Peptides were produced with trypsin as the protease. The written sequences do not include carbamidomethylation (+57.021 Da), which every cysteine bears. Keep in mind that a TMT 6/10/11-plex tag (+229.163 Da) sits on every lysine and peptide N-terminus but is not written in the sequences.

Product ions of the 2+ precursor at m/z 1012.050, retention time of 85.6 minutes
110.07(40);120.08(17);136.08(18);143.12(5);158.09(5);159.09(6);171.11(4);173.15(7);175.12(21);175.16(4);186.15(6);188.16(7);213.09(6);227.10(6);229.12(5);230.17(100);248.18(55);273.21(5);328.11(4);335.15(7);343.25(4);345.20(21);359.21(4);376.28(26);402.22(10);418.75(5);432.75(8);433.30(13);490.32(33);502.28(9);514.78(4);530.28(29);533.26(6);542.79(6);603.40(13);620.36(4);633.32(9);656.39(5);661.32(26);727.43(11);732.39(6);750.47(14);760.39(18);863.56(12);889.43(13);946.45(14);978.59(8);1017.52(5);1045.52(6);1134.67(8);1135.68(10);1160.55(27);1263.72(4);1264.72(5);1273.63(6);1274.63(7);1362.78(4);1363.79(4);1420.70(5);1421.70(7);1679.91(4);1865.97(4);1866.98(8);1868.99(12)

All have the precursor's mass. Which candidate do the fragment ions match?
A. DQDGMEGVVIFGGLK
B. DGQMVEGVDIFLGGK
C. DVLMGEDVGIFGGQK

B

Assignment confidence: 0.99
Interpreted peaks:
120.08 → F immonium
143.12 → LG-CO internal
171.11 → LG internal
229.12 → VE internal
230.17 → whole tag
345.20 → b1
376.28 → y1
402.22 → b2
433.30 → y2
490.32 → y3
502.28 → a3
530.28 → b3
603.40 → y4
633.32 → a4
661.32 → b4
732.39 → a5
750.47 → y5
760.39 → b5
863.56 → y6
889.43 → b6
946.45 → b7
978.59 → y7
1017.52 → a8
1045.52 → b8
1134.67 → y9
1135.68 → y9 13C
1160.55 → b9
1263.72 → y10
1264.72 → y10 13C
1273.63 → b10
1274.63 → b10 13C
1362.78 → y11
1363.79 → y11 13C
1420.70 → b11
1421.70 → b11 13C